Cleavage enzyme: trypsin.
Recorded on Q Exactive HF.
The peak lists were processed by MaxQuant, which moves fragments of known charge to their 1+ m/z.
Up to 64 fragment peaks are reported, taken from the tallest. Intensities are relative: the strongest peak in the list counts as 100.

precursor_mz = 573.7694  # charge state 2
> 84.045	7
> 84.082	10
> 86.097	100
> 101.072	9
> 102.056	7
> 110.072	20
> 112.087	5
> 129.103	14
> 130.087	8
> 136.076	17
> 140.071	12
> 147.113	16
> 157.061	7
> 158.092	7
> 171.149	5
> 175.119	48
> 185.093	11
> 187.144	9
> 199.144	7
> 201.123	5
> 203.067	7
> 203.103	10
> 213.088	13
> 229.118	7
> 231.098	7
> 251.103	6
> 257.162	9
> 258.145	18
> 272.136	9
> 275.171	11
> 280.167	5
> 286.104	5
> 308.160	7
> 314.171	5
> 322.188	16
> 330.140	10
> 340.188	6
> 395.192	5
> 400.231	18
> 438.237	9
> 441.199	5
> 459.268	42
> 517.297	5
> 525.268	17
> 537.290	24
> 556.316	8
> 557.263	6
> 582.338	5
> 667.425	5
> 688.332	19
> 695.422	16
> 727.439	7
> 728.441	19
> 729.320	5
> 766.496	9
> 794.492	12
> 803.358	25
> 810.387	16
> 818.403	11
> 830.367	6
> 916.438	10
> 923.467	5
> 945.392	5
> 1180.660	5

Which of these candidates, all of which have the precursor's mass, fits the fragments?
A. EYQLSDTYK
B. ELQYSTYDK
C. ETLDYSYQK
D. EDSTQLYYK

Answer C: ETLDYSYQK. Series b and y, matched ions: 1 for A, 1 for B, 8 for C and 1 for D.

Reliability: 99%
Peak labels:
mz,ion
147.11,y1 +K
275.17,y2 +Q
438.24,y3 +Y
525.27,y4 +S
688.33,y5 +Y
803.36,y6 +D
916.44,y7 +L
231.10,b2 +ET
129.10,y1-18
130.09,y1-17
257.16,y2-18
258.15,y2-17
213.09,b2-18
441.20,b4-18
102.06,a1
203.10,a2
84.05,Imm-E-18
84.08,Imm-K-17
86.10,Imm-L/I
101.07,Imm-Q
136.08,Imm-Y